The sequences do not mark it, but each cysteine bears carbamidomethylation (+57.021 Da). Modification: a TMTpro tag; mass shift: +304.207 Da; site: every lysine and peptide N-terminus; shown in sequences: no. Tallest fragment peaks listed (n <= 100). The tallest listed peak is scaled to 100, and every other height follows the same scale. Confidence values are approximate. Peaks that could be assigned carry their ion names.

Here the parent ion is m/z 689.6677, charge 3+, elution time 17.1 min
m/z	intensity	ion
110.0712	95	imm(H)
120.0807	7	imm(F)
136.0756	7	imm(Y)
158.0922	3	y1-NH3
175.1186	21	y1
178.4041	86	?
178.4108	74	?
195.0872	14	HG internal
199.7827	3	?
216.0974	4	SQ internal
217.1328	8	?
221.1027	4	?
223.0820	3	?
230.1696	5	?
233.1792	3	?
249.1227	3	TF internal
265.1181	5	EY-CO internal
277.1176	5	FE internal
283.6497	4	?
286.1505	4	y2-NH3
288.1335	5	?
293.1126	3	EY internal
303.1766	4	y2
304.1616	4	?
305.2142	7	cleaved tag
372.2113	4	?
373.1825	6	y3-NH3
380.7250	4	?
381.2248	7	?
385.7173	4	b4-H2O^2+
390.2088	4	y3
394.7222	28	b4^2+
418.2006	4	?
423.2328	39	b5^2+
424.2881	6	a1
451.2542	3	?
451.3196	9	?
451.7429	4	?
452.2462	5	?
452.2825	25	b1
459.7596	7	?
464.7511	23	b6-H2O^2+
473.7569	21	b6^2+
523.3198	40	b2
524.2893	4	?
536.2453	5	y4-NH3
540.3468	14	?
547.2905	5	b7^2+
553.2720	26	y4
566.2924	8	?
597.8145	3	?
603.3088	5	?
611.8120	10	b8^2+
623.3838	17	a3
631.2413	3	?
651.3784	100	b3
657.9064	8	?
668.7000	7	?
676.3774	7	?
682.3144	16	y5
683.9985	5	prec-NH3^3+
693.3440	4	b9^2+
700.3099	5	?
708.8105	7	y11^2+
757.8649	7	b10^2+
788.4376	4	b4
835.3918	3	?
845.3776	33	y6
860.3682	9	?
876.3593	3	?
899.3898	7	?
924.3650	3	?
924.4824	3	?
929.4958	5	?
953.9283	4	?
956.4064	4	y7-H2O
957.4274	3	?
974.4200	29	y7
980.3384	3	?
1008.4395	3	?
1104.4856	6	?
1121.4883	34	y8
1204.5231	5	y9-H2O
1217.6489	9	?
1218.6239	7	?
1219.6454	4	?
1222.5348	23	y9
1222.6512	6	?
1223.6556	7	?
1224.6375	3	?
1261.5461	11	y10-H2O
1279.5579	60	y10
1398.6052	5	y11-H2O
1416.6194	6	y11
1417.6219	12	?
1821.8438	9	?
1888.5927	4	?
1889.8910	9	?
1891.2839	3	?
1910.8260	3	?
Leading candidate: FAQHGTFEYEYSQR, secure, 99%
Calculated mass: 2065.9818 Da
Matched intensity: 64%
Cleavages seen: 13 of 13
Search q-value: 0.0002
Taxon: Homo sapiens
Precursor neutral mass: 2065.981 Da

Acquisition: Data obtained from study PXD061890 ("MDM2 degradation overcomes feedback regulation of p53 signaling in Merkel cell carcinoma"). The sample was prepared from Homo sapiens. Digest: trypsin. The instrument was Orbitrap Fusion Lumos, and the fragmentation method was HCD.